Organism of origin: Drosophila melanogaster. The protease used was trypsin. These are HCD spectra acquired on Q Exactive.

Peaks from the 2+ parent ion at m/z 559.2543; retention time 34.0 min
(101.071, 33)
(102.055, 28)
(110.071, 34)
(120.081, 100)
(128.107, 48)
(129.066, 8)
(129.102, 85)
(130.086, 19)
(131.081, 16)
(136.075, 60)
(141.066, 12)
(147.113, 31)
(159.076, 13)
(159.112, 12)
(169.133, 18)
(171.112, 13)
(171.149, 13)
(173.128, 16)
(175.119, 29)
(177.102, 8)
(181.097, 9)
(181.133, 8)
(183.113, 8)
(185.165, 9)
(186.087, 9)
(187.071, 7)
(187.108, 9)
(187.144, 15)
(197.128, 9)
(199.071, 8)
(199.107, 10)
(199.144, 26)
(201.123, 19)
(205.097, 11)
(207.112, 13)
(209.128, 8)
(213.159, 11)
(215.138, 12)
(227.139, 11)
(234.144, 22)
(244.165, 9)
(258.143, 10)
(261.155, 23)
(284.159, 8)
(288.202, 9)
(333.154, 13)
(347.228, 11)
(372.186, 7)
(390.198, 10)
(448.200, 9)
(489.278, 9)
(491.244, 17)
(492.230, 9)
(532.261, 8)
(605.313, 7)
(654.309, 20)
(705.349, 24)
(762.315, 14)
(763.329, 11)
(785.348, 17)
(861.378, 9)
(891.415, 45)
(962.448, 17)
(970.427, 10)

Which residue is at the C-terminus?
K (lysine).

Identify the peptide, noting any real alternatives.
FGQMYTEGGK
Confidence in the match: near certain

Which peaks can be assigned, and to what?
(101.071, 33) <immonium Q>
(102.055, 28) <immonium E>
(110.071, 34) <unknown>
(120.081, 100) <immonium F>
(128.107, 48) <unknown>
(129.066, 8) <unknown>
(129.102, 85) <y1-H2O>
(130.086, 19) <y1-NH3>
(131.081, 16) <unknown>
(136.075, 60) <immonium Y>
(141.066, 12) <unknown>
(147.113, 31) <y1>
(159.076, 13) <unknown>
(159.112, 12) <unknown>
(169.133, 18) <unknown>
(171.112, 13) <unknown>
(171.149, 13) <unknown>
(173.128, 16) <unknown>
(175.119, 29) <unknown>
(177.102, 8) <a2>
(181.097, 9) <unknown>
(181.133, 8) <unknown>
(183.113, 8) <unknown>
(185.165, 9) <unknown>
(186.087, 9) <unknown>
(187.071, 7) <unknown>
(187.108, 9) <y2-NH3>
(187.144, 15) <unknown>
(197.128, 9) <unknown>
(199.071, 8) <unknown>
(199.107, 10) <unknown>
(199.144, 26) <unknown>
(201.123, 19) <unknown>
(205.097, 11) <b2>
(207.112, 13) <unknown>
(209.128, 8) <unknown>
(213.159, 11) <unknown>
(215.138, 12) <unknown>
(227.139, 11) <unknown>
(234.144, 22) <unknown>
(244.165, 9) <unknown>
(258.143, 10) <unknown>
(261.155, 23) <y3>
(284.159, 8) <unknown>
(288.202, 9) <unknown>
(333.154, 13) <b3>
(347.228, 11) <unknown>
(372.186, 7) <y4-H2O>
(390.198, 10) <y4>
(448.200, 9) <y8-H2O 2+>
(489.278, 9) <unknown>
(491.244, 17) <y5>
(492.230, 9) <unknown>
(532.261, 8) <unknown>
(605.313, 7) <unknown>
(654.309, 20) <y6>
(705.349, 24) <unknown>
(762.315, 14) <unknown>
(763.329, 11) <unknown>
(785.348, 17) <y7>
(861.378, 9) <unknown>
(891.415, 45) <unknown>
(962.448, 17) <unknown>
(970.427, 10) <y9>

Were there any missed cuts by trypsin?
Missed cleavages: none.

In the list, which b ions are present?
b2 and b3.

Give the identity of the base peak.
m/z 120.081 corresponds to immonium F, i.e. the immonium ion of phenylalanine.

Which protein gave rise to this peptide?
Dolichyl-diphosphooligosaccharide--protein glycosyltransferase subunit STT3A (CG1518-RA, B3DN57), residues 666 to 675; number of other genes with the same peptide: 1.